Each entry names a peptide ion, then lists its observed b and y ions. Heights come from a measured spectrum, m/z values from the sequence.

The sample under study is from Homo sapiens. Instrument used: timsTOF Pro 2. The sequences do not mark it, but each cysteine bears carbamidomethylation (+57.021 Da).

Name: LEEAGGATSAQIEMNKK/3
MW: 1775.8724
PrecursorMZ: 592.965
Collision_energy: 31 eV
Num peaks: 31
243.134 172 b2
275.208 254 y2
372.177 406 b3
389.251 375 y3
443.214 259 b4
445.742 436 y7 2+
481.260 330 y8 2+
500.235 542 b5
520.291 842 y4
524.776 533 y9 2+
557.257 259 b6
575.300 659 y10 2+
610.819 249 y11 2+
628.294 304 b7
639.330 517 y12 2+
649.334 446 y5
667.840 999 y13 2+
703.359 289 y14 2+
729.341 269 b8
762.418 421 y6
767.880 172 y15 2+
816.373 122 b9
832.401 350 y16 2+
890.476 380 y7
961.514 522 y8
1015.469 147 b11
1048.546 365 y9
1149.593 228 y10
1220.630 451 y11
1334.673 320 y13
1405.710 117 y14

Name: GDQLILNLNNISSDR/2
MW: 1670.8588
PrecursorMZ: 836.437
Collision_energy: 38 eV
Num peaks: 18
301.114 718 b3
377.178 373 y3
414.198 654 b4
464.210 647 y4
527.282 703 b5
577.294 450 y5
640.366 654 b6
691.337 640 y6
754.409 401 b7
805.380 999 y7
867.493 415 b8
918.464 338 y8
981.536 422 b9
1032.507 823 y9
1095.579 197 b10
1145.591 676 y10
1208.663 612 b11
1258.675 373 y11

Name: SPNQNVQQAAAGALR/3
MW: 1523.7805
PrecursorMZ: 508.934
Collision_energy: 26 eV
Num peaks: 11
359.240 826 y3
416.262 388 y4
427.194 999 b4
487.299 611 y5
541.237 927 b5
558.336 417 y6
629.373 402 y7
640.305 489 b6
757.432 86 y8
768.363 359 b7
1109.533 302 b11

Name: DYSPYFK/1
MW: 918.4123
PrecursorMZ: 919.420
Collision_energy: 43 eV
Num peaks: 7
457.245 999 y3
463.182 759 b4
554.297 885 y4
626.246 658 b5
641.329 619 y5
773.314 771 b6
804.393 569 y6

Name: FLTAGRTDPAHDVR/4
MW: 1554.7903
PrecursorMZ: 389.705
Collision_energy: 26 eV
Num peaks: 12
274.187 601 y2
347.685 860 y6 2+
389.214 638 y3
480.251 416 b9 2+
526.273 860 y4
584.299 638 b11 2+
597.310 324 y5
597.802 999 y11 2+
648.326 796 y12 2+
694.363 749 y6
809.390 416 y7
910.438 416 y8

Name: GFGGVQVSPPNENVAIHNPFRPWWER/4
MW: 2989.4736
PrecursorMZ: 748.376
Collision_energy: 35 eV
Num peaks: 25
262.119 329 b3
304.162 452 y2
319.140 190 b4
418.208 396 b5
546.267 318 b6
587.301 614 y8 2+
645.336 424 b7
712.852 508 y10 2+
732.367 167 b8
769.394 558 y11 2+
773.373 67 y5
804.913 999 y12 2+
852.429 569 b17 2+
854.447 335 y13 2+
911.468 329 y14 2+
926.473 262 b10
975.990 346 y15 2+
1033.011 435 y16 2+
1081.538 524 y17 2+
1109.561 290 b21 2+
1130.064 714 y18 2+
1169.559 290 b12
1173.580 218 y19 2+
1173.595 195 y8
1283.601 307 b13

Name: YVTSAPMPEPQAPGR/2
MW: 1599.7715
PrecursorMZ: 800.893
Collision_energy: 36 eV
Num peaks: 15
263.139 524 b2
329.193 198 y3
364.187 406 b3
400.230 425 y4
522.256 732 b5
619.309 218 b6
625.342 445 y6
750.349 445 b7
754.384 613 y7
851.437 524 y8
982.477 198 y9
1079.530 999 y10
1150.567 366 y11
1272.593 643 b12
1338.647 514 y13

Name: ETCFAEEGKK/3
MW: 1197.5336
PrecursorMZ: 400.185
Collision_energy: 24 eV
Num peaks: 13
275.208 371 y2
331.179 467 y6 2+
332.229 449 y3
391.128 191 b3
404.714 485 y7 2+
461.272 550 y4
484.729 819 y8 2+
535.253 461 y9 2+
538.197 443 b4
590.314 999 y5
609.234 323 b5
661.352 987 y6
808.420 796 y7

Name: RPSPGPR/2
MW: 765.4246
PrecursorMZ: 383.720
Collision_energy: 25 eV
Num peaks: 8
272.172 265 y2
329.193 999 y3
426.246 463 y4
438.246 615 b4
495.267 886 b5
513.278 318 y5
592.320 331 b6
610.331 271 y6